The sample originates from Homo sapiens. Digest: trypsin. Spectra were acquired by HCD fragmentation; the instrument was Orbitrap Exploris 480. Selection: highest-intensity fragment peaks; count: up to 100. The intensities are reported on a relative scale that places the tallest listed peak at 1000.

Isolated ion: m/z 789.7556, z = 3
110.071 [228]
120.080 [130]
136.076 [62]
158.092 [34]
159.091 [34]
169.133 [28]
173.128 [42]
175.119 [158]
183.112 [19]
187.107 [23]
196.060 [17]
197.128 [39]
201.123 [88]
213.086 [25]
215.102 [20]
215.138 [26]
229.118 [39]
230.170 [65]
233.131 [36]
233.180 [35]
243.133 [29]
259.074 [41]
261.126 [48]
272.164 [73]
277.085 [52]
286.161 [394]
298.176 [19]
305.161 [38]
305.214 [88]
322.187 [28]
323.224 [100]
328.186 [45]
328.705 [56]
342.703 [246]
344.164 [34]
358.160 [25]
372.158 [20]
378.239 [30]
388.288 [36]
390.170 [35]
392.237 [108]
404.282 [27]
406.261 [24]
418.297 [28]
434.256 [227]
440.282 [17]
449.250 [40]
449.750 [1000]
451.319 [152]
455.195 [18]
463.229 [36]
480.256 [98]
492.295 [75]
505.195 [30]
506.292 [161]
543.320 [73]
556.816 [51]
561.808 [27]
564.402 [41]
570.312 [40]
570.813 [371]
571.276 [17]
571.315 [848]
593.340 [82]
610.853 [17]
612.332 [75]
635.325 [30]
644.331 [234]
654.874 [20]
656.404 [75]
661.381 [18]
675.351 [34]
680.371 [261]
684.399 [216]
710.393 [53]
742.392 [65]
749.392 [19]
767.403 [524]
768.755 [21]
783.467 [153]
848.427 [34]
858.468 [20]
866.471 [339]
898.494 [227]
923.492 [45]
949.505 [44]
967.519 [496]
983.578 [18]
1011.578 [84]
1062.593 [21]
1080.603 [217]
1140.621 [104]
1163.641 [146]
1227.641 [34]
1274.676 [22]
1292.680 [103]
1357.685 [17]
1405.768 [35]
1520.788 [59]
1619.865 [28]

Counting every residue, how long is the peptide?
Residue count: 18.

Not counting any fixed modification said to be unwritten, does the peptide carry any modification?
Yep: a TMTpro tag on the N-terminus and oxidation on M8.

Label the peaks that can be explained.
y1 = 175.119, y2 = 322.187, y4 = 480.256, y5 = 593.340, y6 = 680.371, y7 = 767.403, y8 = 866.471, y9 = 967.519, y10 = 1080.603, y11 = 1227.641, b1 = 434.256, b2 = 571.315, b2 2+ = 286.161, b3 = 684.399, b3 2+ = 342.703, b4 = 783.467, b4 2+ = 392.237, b5 = 898.494, b5 2+ = 449.750, b6 = 1011.578, b6 2+ = 506.292, b7 = 1140.621, b7 2+ = 570.813, b8 2+ = 644.331, y1-NH3 = 158.092, y2-NH3 = 305.161, y4-NH3 = 463.229, y7-H2O = 749.392, y9-H2O = 949.505, y10-H2O = 1062.593, y11-CH4SO = 1163.641, y12-CH4SO = 1292.680, y13-CH4SO = 1405.768, y14-CH4SO = 1520.788, y15-CH4SO = 1619.865, b7-H2O 2+ = 561.808, b8-H2O 2+ = 635.325, b10-H2O 2+ = 742.392, a1 = 406.261, a2 = 543.320, a3 = 656.404, a6 = 983.578, internal TV-CO = 173.128, internal TV-H2O = 183.112, internal VS = 187.107, internal LT-H2O = 197.128, internal TV = 201.123, internal VD = 215.102, internal LT = 215.138, internal DL = 229.118, internal M(ox)L-CO = 233.131, internal LE = 243.133, internal EM(ox)-H2O = 259.074, internal M(ox)L = 261.126, internal EM(ox) = 277.085, internal IVD = 328.186, internal DLE = 358.160, internal LEM(ox)-H2O = 372.158, internal LEM(ox) = 390.170, internal DLEM(ox) = 505.195, imm H = 110.071, imm F = 120.080, intact tag = 305.214

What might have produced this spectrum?
(tmtpro)-EHIVDLEM(ox)LTVSSIGTFR
Confidence: firm